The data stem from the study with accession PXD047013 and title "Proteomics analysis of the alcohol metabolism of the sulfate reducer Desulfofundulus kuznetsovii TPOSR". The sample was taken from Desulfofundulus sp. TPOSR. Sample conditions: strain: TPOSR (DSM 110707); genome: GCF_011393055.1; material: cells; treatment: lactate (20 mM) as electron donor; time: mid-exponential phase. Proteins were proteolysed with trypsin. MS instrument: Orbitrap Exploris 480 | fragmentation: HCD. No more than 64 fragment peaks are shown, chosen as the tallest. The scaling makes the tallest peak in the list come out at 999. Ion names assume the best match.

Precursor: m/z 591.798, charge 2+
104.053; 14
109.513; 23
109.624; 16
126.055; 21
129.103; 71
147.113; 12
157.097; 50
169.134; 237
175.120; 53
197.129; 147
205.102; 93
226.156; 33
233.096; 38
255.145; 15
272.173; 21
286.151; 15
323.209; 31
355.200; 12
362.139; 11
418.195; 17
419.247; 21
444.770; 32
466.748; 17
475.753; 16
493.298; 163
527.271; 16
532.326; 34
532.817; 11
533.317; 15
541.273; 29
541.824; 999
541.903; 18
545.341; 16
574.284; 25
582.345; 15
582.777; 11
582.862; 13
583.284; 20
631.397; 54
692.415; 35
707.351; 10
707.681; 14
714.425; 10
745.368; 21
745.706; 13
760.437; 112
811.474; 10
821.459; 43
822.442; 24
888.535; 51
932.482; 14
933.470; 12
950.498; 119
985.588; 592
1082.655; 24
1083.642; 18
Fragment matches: immonium M 104.05, y1-H2O 129.10, y1 147.11, a2 205.10, b2 233.10, b3 362.14, y7-H2O 2+ 466.75, y7 2+ 475.75, y8 2+ 541.27, y4 545.34, prec-NH3 2+ 583.28, y5 692.42, y6 821.46, y7-H2O 932.48, y7-NH3 933.47, y7 950.50
Candidate: TMEEFERLK (0.90)
Modified residues: none
Elemental formula: C51H83N13O17S
Explained intensity: 16%
Bonds covered: 6 of 8
Probably co-isolated: VPPKEVLFPR (2+, m/z 591.36): y1 175.12, b2 197.13, y2 272.17, y4 532.33, y5 631.40, y6 760.44, y7 888.54, y8 985.59